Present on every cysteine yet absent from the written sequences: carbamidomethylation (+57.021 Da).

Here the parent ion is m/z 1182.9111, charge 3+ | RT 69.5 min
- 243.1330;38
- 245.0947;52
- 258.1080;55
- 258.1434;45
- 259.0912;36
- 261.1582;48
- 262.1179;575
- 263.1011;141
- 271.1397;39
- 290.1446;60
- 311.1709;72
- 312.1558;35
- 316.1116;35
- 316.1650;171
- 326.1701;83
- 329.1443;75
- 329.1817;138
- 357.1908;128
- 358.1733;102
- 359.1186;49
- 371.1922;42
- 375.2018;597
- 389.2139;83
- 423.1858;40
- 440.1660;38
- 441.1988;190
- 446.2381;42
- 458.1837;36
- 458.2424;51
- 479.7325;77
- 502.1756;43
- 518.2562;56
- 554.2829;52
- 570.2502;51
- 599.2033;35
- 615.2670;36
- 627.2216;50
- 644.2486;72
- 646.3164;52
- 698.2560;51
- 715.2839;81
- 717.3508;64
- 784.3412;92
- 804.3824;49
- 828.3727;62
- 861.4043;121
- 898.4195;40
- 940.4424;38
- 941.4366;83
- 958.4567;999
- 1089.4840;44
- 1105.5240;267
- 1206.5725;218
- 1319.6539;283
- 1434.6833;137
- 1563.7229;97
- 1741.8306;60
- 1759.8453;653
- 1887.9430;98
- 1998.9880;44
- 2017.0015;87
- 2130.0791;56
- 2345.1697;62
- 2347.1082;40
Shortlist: {"NFLAGEEDNVISQIQ(+0.98)KPVEDLTFPGSAQEVDR": "likely", "NFLAGEEDNVISQ(+0.98)IQKPVEDLTFPGSAQEVDR": "unlikely"}
Precursor neutral mass: 3545.711 Da
Interpreted peaks for the first candidate: internal IQ(+0.98) 243.1330, b2-NH3+ 245.0947, internal QE 258.1080, internal Q(+0.98)K 258.1434, internal EE 259.0912, internal FL 261.1582, b2+ 262.1179, y2+ 290.1446, internal ISQ-H2O 311.1709, internal GEE 316.1116, internal PVE 326.1701, internal DNV 329.1443, internal ISQ 329.1817, b3-H2O+ 357.1908, b3-NH3+ 358.1733, internal EDN 359.1186, internal QIQ(+0.98) 371.1922, b3+ 375.2018, y3+ 389.2139, internal PVED 441.1988, b4+ 446.2381, internal EDNV 458.1837, y9++ 479.7325, y4+ 518.2562, internal PVEDL 554.2829, internal PGSAQE 570.2502, y5+ 646.3164, y6+ 717.3508, y7+ 804.3824, y8+ 861.4043, y9-H2O+ 940.4424, y9-NH3+ 941.4366, y9+ 958.4567, b10+ 1089.4840, y10+ 1105.5240, y11+ 1206.5725, y12+ 1319.6539, y13+ 1434.6833, y14+ 1563.7229, y16-H2O+ 1741.8306, y16+ 1759.8453, y17+ 1887.9430, y18-H2O+ 1998.9880, y19+ 2130.0791, y21+ 2345.1697

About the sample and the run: Digestion of the proteins employed trypsin. Fragmentation technique: HCD.